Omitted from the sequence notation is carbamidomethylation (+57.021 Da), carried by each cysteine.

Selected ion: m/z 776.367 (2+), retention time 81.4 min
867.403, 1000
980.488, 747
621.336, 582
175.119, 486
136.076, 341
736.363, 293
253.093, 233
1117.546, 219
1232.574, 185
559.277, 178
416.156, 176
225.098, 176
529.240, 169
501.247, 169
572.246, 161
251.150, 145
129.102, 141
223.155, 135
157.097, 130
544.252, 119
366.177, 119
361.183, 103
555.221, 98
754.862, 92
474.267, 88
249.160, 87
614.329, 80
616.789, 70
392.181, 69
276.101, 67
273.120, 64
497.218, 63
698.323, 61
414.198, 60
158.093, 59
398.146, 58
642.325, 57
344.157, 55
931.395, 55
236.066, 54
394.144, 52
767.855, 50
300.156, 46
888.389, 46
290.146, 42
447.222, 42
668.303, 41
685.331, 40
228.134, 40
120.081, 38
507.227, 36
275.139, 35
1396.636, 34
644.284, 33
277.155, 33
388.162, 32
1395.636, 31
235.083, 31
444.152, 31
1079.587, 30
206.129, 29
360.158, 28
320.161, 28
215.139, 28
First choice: [+43.0058]-LYDHLMDFLADR - 99%
Chemical formula: C69H102N18O21S | Intensity explained: 84% | Bonds covered: 11 of 11 | Source protein: Complement component 1 Q subcomponent-binding protein, mitochondrial (C1QBP, Q07021) | Location: 235-246 | Taxon: Homo sapiens | Neutral mass: 1550.719 Da | Order not shown by the fragments: none
Assigned peaks:
867.403, 1000 (y7)
980.488, 747 (y8)
621.336, 582 (y5)
175.119, 486 (y1)
136.076, 341 (Imm-Y)
736.363, 293 (y6)
253.093, 233 (DH internal)
1117.546, 219 (y9)
1232.574, 185 (y10)
559.277, 178 (y9(2+))
416.156, 176 (YDH internal)
225.098, 176 (DH-28 internal)
529.240, 169 (YDHL internal)
501.247, 169 (n/a)
572.246, 161 (b4)
251.150, 145 (HL internal)
129.102, 141 (a1)
223.155, 135 (HL-28 internal)
157.097, 130 (b1)
544.252, 119 (a4)
366.177, 119 (DHL internal)
361.183, 103 (y3)
555.221, 98 (n/a)
754.862, 92 (n/a)
474.267, 88 (y4)
249.160, 87 (n/a)
614.329, 80 (n/a)
616.789, 70 (y10(2+))
392.181, 69 (n/a)
276.101, 67 (n/a)
273.120, 64 (y2-17)
497.218, 63 (DHLM internal)
698.323, 61 (y11(2+))
414.198, 60 (n/a)
158.093, 59 (y1-17)
398.146, 58 (n/a)
642.325, 57 (n/a)
344.157, 55 (y3-17)
931.395, 55 (b7)
236.066, 54 (n/a)
394.144, 52 (MDF internal)
767.855, 50 (p-17(2+))
300.156, 46 (LAD internal)
888.389, 46 (n/a)
290.146, 42 (y2)
447.222, 42 (DFLA internal)
668.303, 41 (n/a)
685.331, 40 (b5)
228.134, 40 (n/a)
120.081, 38 (Imm-F)
507.227, 36 (LMDF internal)
275.139, 35 (n/a)
1396.636, 34 (y11 13C)
644.284, 33 (n/a)
277.155, 33 (n/a)
388.162, 32 (n/a)
1395.636, 31 (y11)
235.083, 31 (n/a)
444.152, 31 (n/a)
1079.587, 30 (n/a)
206.129, 29 (n/a)
360.158, 28 (LMD internal)
320.161, 28 (b2)
215.139, 28 (n/a)

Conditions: Species of origin: Homo sapiens. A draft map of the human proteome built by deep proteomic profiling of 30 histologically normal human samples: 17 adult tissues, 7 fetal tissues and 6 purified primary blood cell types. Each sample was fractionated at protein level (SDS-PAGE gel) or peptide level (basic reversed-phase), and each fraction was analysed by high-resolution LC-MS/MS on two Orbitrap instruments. Sample details: clinical group: histologically normal; time: adult; material: monocytes; extract: basic reversed-phase peptide fractionation; method: basic reversed-phase fractionation, LTQ Orbitrap Elite; fraction: 02. Fragmentation mode: HCD.